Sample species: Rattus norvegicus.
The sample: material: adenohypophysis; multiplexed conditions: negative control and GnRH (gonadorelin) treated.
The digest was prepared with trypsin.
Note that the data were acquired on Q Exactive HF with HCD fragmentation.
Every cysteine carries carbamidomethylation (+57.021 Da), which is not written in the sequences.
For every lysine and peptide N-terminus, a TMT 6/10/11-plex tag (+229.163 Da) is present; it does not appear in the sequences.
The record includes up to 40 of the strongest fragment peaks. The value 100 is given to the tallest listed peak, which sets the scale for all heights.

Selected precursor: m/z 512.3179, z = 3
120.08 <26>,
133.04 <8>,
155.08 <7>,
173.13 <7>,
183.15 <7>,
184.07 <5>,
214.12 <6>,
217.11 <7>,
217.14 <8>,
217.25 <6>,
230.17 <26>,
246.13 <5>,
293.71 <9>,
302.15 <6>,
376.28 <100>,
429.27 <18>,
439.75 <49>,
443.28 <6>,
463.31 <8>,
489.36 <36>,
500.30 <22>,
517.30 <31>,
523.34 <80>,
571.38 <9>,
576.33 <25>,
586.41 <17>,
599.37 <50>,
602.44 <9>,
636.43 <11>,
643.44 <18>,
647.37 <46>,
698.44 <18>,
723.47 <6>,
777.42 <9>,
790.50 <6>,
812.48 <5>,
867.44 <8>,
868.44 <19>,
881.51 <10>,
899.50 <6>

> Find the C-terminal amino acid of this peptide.
Lysine [K].

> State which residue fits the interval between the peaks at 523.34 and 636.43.
Gap of 113.09 observed, consistent with residue mass 113.08 for leucine or isoleucine (L/I).

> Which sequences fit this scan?
NVGVVNSLFK
Match confidence: 99%

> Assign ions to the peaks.
y(1): 376.28
y(2): 523.34
b(4): 599.37
intact tag: 230.17
immonium F: 120.08
b(3): 500.30
b(5): 698.44
y(3): 636.43
b(7)-H2O: 881.51
a(4): 571.38
b(2): 443.28
y(4): 723.47
internal-VN: 214.12
b(6): 812.48

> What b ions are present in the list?
b2, b3, b4, b5 and b6.

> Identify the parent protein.
Conserved oligomeric Golgi complex subunit 5 (Cog5, A0A8I6G993), residues 546 to 555; it is shared, with other genes numbering 1.

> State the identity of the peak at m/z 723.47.
The signal at m/z 723.47 is annotated y(4): the last 4 residues (SLFK), charge 1+.

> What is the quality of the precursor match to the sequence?
By calculation the m/z is 512.3168, which means an error of +2.2 ppm.